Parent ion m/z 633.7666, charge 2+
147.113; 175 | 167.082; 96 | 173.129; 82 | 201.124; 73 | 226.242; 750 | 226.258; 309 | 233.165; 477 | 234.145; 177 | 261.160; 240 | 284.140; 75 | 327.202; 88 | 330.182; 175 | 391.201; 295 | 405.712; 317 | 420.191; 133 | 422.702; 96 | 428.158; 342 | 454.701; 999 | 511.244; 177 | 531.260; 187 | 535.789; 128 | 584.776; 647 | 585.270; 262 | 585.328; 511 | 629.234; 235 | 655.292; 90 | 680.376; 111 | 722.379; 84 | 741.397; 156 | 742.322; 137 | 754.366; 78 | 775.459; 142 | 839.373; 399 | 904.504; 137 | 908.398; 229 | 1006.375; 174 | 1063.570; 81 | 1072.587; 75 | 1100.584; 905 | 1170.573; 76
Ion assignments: y1 at 147.11; y3 at 391.20; y5 at 629.23; y6 at 742.32; y7 at 839.37; y7++ at 420.19; y8 at 1006.38; b2 at 261.16; b3 at 428.16; y3-CH4SO at 327.20; y5-H3PO4 at 531.26; y7-H3PO4 at 741.40; y8-H3PO4 at 908.40; y8-H3PO4++ at 454.70; y9-H3PO4++ at 511.24; b3-H3PO4 at 330.18; a2 at 233.17; parent-H3PO4++ at 584.78
Best hit: FLS[Phospho]PIGT[Phospho]PM[Oxidation]K 99%
Modified residues: phosphorylation on S3, phosphorylation on T7 and oxidation on M9 | Molecular formula: C51H85N11O20P2S | Monoisotopic mass: 1265.5168 Da | Explained intensity: 53% | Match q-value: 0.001 | Measured neutral mass: 1265.519 Da

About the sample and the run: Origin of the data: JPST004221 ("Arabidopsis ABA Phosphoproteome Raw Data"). The sample under study is from Arabidopsis thaliana. The sample: strain: Col-0; genotype: wild type; material: root; treatment: abscisic acid (ABA); dose: 50 µM; time: 0 min; extract: phosphopeptide enrichment (HAMMOC). The digestion used trypsin. The fragmentation method was HCD, and the measurements were made on Q Exactive.